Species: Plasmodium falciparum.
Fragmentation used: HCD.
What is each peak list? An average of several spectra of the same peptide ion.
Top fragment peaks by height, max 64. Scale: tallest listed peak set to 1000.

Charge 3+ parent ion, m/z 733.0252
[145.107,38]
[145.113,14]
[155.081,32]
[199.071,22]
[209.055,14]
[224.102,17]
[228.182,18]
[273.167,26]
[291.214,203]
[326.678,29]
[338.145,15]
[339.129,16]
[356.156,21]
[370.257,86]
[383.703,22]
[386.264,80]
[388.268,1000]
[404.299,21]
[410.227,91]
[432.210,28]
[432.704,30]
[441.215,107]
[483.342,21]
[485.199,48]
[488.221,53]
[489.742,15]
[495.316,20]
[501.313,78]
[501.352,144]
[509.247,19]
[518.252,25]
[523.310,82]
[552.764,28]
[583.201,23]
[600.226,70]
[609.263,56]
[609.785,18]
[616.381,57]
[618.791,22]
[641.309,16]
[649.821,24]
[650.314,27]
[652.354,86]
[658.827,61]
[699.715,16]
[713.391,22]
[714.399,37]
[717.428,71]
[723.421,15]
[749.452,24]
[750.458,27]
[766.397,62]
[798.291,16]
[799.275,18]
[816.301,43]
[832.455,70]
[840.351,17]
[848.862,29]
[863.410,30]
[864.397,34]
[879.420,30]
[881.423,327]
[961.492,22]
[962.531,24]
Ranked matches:
  (itraq4)-QHLENDPGSNEDTDIPK(itraq4) [0.99]
Theoretical neutral mass: 2196.0538 Da
Share of listed intensity explained: 81%
Bond coverage: 15 of 16
Residues the ladder does not order: S9-N10
Labelled peaks: 145.107 -> tag ion, 155.081 -> internal-PG, 273.167 -> b1, 291.214 -> y1, 326.678 -> b4++, 356.156 -> internal-PGSN, 370.257 -> y2-H2O, 383.703 -> b5++, 388.268 -> y2, 410.227 -> b2, 432.210 -> b6-H2O++, 432.704 -> b6-NH3++, 441.215 -> b6++, 483.342 -> y3-H2O, 485.199 -> internal-PGSNE, 489.742 -> b7++, 495.316 -> a3, 501.352 -> y3, 509.247 -> b8-H2O++, 518.252 -> b8++, 523.310 -> b3, 552.764 -> b9-H2O++, 600.226 -> internal-PGSNED, 609.785 -> b10-H2O++, 616.381 -> y4, 618.791 -> b10++, 649.821 -> y11-H2O++, 650.314 -> y11-NH3++, 652.354 -> b4, 658.827 -> y11++, 717.428 -> y5, 766.397 -> b5, 832.455 -> y6, 840.351 -> b14-NH3++, 848.862 -> b14++, 863.410 -> b6-H2O, 864.397 -> b6-NH3, 881.423 -> b6, 961.492 -> y7